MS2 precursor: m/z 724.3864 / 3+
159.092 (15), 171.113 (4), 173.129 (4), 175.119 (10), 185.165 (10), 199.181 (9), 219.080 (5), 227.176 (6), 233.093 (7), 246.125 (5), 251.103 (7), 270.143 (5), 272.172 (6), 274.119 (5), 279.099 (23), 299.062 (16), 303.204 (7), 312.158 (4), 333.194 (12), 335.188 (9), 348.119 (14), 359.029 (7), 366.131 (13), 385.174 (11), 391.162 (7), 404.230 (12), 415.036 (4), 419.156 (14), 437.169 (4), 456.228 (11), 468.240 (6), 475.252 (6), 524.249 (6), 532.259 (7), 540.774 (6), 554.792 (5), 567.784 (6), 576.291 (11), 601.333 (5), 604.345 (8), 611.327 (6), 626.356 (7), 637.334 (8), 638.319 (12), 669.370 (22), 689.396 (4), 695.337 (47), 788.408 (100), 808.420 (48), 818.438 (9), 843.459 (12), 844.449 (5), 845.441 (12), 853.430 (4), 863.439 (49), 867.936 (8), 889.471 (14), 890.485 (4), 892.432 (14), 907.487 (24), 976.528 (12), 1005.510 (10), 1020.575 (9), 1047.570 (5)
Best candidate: GTDHLLSGK(carb)QALVIGYGDVGK - 90%
Modified residues: carbamylation on K9
Formula: C95H155N27O31
Share of listed intensity explained: 29%
Bond coverage: 10 of 20
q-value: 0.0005
Source protein: Adenosylhomocysteinase (ahcY, Q9I685)
Species: Pseudomonas aeruginosa
Order taken from the database: G1-L5, S7-Q10, G17-D18, V19-K21
Annotation: y3 +VGK (303.20); y5 +GD (475.25); y6 +Y (638.32); y7 +G (695.34); y8 +I (808.42); y9 +V (907.49); y10 +L (1020.58); b5 (524.25); b6 +L (637.33); b10^2 (540.77); b11^2 +A (576.29); y9-H2O (889.47); y12-H2O^2 (601.33); b9-NH3^2 (468.24); b10-NH3^2 (532.26); b11-NH3^2 (567.78)

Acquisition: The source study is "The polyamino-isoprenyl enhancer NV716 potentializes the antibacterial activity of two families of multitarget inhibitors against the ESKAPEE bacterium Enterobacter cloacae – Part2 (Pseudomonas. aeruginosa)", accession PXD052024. Sample source (organism): Pseudomonas aeruginosa BWHPSA046. Sample conditions: strain: PAO1; material: total cell lysate; extract: streptavidin enrichment of desthiobiotin-clicked proteins. Protease for the digest: trypsin. Acquired on Q Exactive Plus. Fragment peaks have been charge-reduced to 1+ wherever their charge could be determined.